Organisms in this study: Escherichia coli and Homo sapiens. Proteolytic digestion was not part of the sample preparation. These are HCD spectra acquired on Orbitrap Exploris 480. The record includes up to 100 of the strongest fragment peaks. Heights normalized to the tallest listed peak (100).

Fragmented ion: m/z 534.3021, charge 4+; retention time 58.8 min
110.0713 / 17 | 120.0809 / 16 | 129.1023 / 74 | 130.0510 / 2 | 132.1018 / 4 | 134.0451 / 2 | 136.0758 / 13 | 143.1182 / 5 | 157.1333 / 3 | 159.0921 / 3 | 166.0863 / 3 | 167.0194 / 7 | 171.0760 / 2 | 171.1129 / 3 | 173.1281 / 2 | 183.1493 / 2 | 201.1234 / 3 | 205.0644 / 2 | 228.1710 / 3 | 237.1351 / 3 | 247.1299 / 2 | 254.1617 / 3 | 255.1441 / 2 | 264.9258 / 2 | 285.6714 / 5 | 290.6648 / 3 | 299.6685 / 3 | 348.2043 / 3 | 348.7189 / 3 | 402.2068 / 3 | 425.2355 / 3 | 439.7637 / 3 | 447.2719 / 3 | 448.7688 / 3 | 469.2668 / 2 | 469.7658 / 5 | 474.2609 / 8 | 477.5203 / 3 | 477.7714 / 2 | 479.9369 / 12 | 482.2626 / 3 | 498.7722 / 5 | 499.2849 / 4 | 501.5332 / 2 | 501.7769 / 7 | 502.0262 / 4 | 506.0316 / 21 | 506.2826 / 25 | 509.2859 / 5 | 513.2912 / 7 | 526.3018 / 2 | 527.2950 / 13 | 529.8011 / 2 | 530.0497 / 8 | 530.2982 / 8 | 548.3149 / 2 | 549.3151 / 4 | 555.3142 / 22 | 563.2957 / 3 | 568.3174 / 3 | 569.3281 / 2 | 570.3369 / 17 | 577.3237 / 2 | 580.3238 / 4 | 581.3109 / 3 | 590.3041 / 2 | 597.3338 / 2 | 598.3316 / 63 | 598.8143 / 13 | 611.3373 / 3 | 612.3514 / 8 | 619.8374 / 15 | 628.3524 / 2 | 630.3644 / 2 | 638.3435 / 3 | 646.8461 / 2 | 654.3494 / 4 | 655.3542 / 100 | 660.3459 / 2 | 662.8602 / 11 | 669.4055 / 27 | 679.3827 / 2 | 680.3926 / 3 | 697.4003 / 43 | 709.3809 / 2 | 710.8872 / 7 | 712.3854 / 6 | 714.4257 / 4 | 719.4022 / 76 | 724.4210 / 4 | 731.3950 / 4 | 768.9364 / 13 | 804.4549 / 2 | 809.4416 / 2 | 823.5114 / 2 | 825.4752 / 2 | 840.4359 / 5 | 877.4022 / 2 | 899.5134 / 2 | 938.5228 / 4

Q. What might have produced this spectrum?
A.
* PRVSSAVKAELRQYFRNL, 99%

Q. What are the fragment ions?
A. imm(F) = 120.0809; y1 = 132.1018; imm(Y) = 136.0758; int. AV-CO = 143.1182; int. AV = 171.1129; int. VK = 228.1710; b2-NH3 = 237.1351; b2 = 254.1617; b5-H2O++ = 255.1441; b6-H2O++ = 290.6648; b6++ = 299.6685; b9-H2O++ = 439.7637; b9++ = 448.7688; y11+++ = 479.9369; y7++ = 498.7722; b5-H2O = 509.2859; b10++ = 513.2912; b5 = 527.2950; prec-H2O++++ = 529.8011; prec-NH3++++ = 530.0497; prec-NH3++++ iso1 = 530.2982; y4 = 549.3151; y8++ = 555.3142; a6 = 570.3369; b6-H2O = 580.3238; b6 = 598.3316; y9++ = 619.8374; y10-NH3++ = 646.8461; y10++ = 655.3542; a7 = 669.4055; b7-H2O = 679.3827; b7 = 697.4003; y11-NH3++ = 710.8872; y5 = 712.3854; y11++ = 719.4022; y12++ = 768.9364; y13++ = 804.4549; y6 = 840.4359

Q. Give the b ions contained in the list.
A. b2, b5, b6, b7, b9 and b10.

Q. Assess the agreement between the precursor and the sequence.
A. theoretical_mz=534.3025; error=-0.7 ppm.

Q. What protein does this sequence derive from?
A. Serine/threonine-protein phosphatase 2A 65 kDa regulatory subunit A alpha isoform (PPP2R1A, P30153, Homo sapiens), residues 156 to 173.